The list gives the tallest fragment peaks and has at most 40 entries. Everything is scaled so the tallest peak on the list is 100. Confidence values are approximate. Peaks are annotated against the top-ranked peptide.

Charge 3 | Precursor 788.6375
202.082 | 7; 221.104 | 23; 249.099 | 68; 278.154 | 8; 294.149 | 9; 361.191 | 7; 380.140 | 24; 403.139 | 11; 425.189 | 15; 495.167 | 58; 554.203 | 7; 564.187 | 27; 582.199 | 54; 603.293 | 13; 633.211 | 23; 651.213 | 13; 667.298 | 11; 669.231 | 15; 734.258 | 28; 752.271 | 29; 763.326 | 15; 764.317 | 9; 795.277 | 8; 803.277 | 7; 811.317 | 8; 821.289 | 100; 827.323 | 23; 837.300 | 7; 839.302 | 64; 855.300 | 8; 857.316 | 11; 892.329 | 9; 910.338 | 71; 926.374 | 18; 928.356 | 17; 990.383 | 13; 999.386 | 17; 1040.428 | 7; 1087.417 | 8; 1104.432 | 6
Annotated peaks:
- y2 +M(+15.99)K, 294.149
- y3 +M, 425.189
- y5 +NQ, 667.298
- y6 +C(+57.02), 827.323
- y7 +Y, 990.383
- y8 +N, 1104.432
- b2 +(-17.03)-QH, 249.099
- b3 +M, 380.140
- b4 +D, 495.167
- b5 +S, 582.199
- b6 +S, 669.231
- b8 +TS, 857.316
- b9 +A, 928.356
- b10 +A, 999.386
- y3-CH4SO, 361.191
- y5-CH4SO, 603.293
- y6-CH4SO, 763.326
- y8-CH4SO, 1040.428
- y17-H2O^2+, 926.374
- b5-H2O, 564.187
- b7-H2O, 752.271
- b8-H2O, 839.302
- b9-H2O, 910.338
- a2, 221.104
- a5, 554.203
- int SN, 202.082
- int C(+57.02)NQ, 403.139
ID: (-17.03)-QHMDSSTSAASSSNYC(+57.02)NQMM(+15.99)K (prob. 55%) or (-17.03)-QHMDSSTSAASSSNYC(+57.02)NQM(+15.99)MK (prob. 45%)
Organism: Bos taurus | Measured neutral mass: 2362.891 Da

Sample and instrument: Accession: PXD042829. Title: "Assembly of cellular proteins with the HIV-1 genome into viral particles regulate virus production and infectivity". Species: Homo sapiens. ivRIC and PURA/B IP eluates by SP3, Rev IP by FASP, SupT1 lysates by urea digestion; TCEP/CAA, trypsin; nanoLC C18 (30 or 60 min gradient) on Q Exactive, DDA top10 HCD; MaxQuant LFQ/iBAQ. Experimental condition: strain: SupT1; material: virion RNA interactome capture eluate (oligo(dT) capture of purified viral particles). Proteolysis was carried out with trypsin. MS instrument: Q Exactive. Fragments with a clear isotope pattern were recalculated as singly charged ions.